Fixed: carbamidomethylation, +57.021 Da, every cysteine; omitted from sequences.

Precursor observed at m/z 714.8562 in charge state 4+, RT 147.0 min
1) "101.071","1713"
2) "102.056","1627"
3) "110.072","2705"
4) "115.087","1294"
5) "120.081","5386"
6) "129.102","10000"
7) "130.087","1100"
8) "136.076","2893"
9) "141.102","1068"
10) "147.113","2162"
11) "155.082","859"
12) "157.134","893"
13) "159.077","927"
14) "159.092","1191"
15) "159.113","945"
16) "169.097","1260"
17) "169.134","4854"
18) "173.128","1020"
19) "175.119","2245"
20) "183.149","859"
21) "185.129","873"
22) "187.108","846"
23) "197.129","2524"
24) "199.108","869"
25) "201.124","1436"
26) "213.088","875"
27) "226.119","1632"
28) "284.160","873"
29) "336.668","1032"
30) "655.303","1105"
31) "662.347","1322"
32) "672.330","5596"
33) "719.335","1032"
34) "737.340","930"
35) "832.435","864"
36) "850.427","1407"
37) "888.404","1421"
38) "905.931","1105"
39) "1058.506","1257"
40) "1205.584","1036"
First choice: STKEGFSIPVSADGFKFGISEPGNQEK (0.90)
Mods: none | Theoretical neutral mass: 2855.3978 Da | Intensity explained: 55% | Observed mass: 2855.396 Da
Explained peaks: 147.113 [y1], 672.330 [y6], 336.668 [y6 2+], 888.404 [y8], 1058.506 [y10], 1205.584 [y11], 905.931 [y17 2+], 159.092 [b3 2+], 737.340 [b7], 850.427 [b8], 129.102 [y1-H2O], 130.087 [y1-NH3], 655.303 [y6-NH3], 719.335 [b7-H2O], 284.160 [int. PVS], 101.071 [imm(Q)], 102.056 [imm(E)], 120.081 [imm(F)]

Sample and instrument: The analysed material came from Homo sapiens. Experimental condition: material: peripheral blood mononuclear cells; treatment: inflammatory stimulation plus dexamethasone; extract: nuclear proteins; method: Q Exactive LC-MS/MS. Proteins were subjected to digestion with trypsin. Fragmentation was carried out by HCD.